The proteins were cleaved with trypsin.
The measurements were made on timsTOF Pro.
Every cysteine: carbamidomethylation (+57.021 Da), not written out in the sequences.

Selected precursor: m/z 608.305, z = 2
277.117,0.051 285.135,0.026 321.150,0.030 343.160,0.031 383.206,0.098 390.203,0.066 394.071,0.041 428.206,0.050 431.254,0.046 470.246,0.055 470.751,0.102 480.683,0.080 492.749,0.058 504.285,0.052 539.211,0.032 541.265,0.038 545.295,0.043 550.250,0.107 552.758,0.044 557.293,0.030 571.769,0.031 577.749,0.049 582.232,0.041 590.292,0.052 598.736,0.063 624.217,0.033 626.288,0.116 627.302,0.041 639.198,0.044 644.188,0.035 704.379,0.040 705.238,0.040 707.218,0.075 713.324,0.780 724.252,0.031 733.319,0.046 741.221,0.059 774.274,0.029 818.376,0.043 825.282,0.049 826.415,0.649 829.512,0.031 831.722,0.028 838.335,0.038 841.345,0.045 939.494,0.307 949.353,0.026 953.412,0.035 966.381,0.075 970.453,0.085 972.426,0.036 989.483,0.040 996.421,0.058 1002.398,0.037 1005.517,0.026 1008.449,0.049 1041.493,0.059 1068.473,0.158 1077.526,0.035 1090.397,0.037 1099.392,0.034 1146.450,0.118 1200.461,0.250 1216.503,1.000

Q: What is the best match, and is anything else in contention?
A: FELISNEHAR
Probability: 99%

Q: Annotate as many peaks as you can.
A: 277.117 = b2; 383.206 = y3; 390.203 = b3; 470.246 = y8^2; 626.288 = y5; 713.324 = y6; 826.415 = y7; 939.494 = y8; 953.412 = b8-17; 970.453 = b8; 1041.493 = b9

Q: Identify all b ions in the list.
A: b2, b3, b8 and b9.